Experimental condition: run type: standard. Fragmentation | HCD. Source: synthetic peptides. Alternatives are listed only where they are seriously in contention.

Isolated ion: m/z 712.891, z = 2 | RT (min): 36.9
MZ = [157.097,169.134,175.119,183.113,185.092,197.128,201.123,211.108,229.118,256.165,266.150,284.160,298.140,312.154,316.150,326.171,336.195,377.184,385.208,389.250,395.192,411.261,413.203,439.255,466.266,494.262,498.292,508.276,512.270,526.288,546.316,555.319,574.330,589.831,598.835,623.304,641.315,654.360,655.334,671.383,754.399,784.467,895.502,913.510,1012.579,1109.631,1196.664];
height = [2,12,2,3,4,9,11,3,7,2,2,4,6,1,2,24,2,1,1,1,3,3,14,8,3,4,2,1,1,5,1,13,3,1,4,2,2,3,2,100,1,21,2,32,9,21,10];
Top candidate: EVSPVEIPGQTLR, probability 99%
Share of listed intensity explained: 94%
Residues the ladder does not order: E1-V2, G9-Q10, T11-L12
Peak annotations: 157.10: internal SP-CO, 169.13: internal PV-CO, 175.12: y1, 185.09: internal SP, 197.13: internal PV, 201.12: a2, 211.11: b2-H2O, 229.12: b2, 266.15: internal VSP-H2O, 284.16: internal VSP, 298.14: b3-H2O, 316.15: b3, 326.17: internal PVE, 336.20: y6²⁺, 385.21: a4, 389.25: y3, 395.19: b4-H2O, 413.20: b4, 439.26: internal PVEI, 494.26: b5-H2O, 512.27: b5, 546.32: y10-H2O²⁺, 555.32: y10²⁺, 574.33: y5, 589.83: y11-H2O²⁺, 598.84: y11²⁺, 623.30: b6-H2O, 641.32: b6, 654.36: y6-NH3, 671.38: y6, 754.40: b7, 784.47: y7, 895.50: y8-H2O, 913.51: y8, 1012.58: y9, 1109.63: y10, 1196.66: y11